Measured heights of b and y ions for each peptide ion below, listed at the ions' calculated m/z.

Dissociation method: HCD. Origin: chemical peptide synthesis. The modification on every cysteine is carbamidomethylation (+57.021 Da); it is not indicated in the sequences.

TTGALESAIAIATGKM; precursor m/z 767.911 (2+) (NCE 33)
(150.058,9) = y1
(203.103,39) = b2
(260.124,45) = b3
(278.153,18) = y2
(331.161,71) = b4
(335.175,33) = y3
(436.222,49) = y4
(444.245,23) = b5
(507.260,100) = y5
(573.288,5) = b6
(620.344,34) = y6
(638.352,3) = y13²⁺
(660.320,3) = b7
(691.381,52) = y7
(731.357,7) = b8
(804.465,33) = y8
(844.441,2) = b9
(875.502,25) = y9
(915.478,6) = b10
(962.534,78) = y10
(1028.562,3) = b11
(1091.577,74) = y11
(1204.661,36) = y12
(1275.698,7) = y13
(1332.719,33) = y14

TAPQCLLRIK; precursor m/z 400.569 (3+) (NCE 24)
(147.113,2) = y1
(173.092,14) = b2
(260.197,1) = y2
(401.752,1) = y6²⁺
(416.298,1) = y3
(465.781,4) = y7²⁺
(514.308,100) = y8²⁺
(527.297,9) = b9²⁺
(529.382,2) = y4
(549.826,5) = y9²⁺
(642.466,2) = y5
(802.497,9) = y6
(930.555,3) = y7

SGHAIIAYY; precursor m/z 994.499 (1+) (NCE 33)
(145.061,2) = b2
(282.120,45) = b3
(353.157,100) = b4
(466.241,63) = b5
(579.325,18) = b6
(650.362,13) = b7
(813.425,3) = b8

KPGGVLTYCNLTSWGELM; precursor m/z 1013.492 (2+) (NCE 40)
(150.058,91) = y1
(226.155,41) = b2
(263.142,100) = y2
(283.176,87) = b3
(340.198,13) = b4
(439.266,47) = b5
(545.771,12) = b10²⁺
(552.350,61) = b6
(602.313,12) = b11²⁺
(652.837,7) = b12²⁺
(653.398,43) = b7
(816.461,41) = b8
(976.492,29) = b9
(1090.535,59) = b10
(1203.619,16) = b11
(1304.667,7) = b12

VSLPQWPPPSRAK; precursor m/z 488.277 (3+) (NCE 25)
(147.113,4) = y1
(187.108,16) = b2
(300.192,1) = b3
(328.198,6) = y6²⁺
(376.724,31) = y7²⁺
(469.764,8) = y8²⁺
(533.793,3) = y9²⁺
(558.336,12) = y5
(582.320,100) = y10²⁺
(623.341,3) = b11²⁺
(638.862,33) = y11²⁺
(655.389,34) = y6
(682.378,48) = y12²⁺
(711.382,7) = b6
(752.441,50) = y7
(938.521,9) = y8

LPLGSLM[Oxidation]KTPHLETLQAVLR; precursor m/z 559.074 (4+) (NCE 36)
(175.119,34) = y1
(194.139,1) = y3²⁺
(211.144,38) = b2
(288.203,27) = y2
(293.687,1) = y5²⁺
(324.228,2) = b3
(387.271,36) = y3
(458.309,100) = y4
(468.282,13) = b5
(581.366,2) = b6
(586.367,85) = y5
(590.346,15) = y10²⁺
(596.331,12) = b11²⁺
(618.349,2) = y16³⁺
(637.356,3) = y17³⁺
(638.872,15) = y11²⁺
(652.873,4) = b12²⁺
(675.050,5) = y18³⁺
(699.451,17) = y6
(707.401,4) = y19³⁺
(717.395,7) = b13²⁺
(753.444,6) = y13²⁺
(767.919,15) = b14²⁺
(800.499,34) = y7
(824.461,2) = b15²⁺
(826.961,6) = y14²⁺
(929.541,37) = y8
(955.530,6) = y17²⁺
(1042.625,23) = y9
(1179.684,5) = y10
(1276.737,30) = y11
(1377.785,5) = y12